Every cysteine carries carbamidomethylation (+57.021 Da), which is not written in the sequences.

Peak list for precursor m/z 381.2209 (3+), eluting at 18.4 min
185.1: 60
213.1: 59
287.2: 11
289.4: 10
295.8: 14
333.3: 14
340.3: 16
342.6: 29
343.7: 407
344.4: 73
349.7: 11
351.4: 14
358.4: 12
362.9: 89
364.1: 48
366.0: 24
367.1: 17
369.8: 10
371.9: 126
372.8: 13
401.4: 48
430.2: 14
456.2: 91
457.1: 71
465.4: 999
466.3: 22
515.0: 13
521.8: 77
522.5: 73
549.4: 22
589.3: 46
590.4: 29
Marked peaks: 343.7 [y5++], 401.4 [y6++], 465.4 [y7++], 521.8 [y8++], 213.1 [b2+], 456.2 [b4+], 362.9 [b6++], 185.1 [a2+]
Call: VLQDLRQNR [very high, 99%]
Monoisotopic mass: 1140.6364 Da | Error: +3.9 ppm | Explained intensity: 71% | Order taken from the database: L5-R6, Q7-R9

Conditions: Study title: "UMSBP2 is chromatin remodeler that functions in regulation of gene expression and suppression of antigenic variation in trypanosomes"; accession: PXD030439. Sample: Trypanosoma brucei. Sample conditions: material: cell lysate; treatment: affinity pull-down with TbUMSBP2 bait; extract: high-salt eluate, SDS-PAGE gel band, tryptic digest. Digestion: trypsin. Spectra from LTQ Orbitrap, fragmentation method CID. The fragment scans are low resolution (about ±0.5 m/z).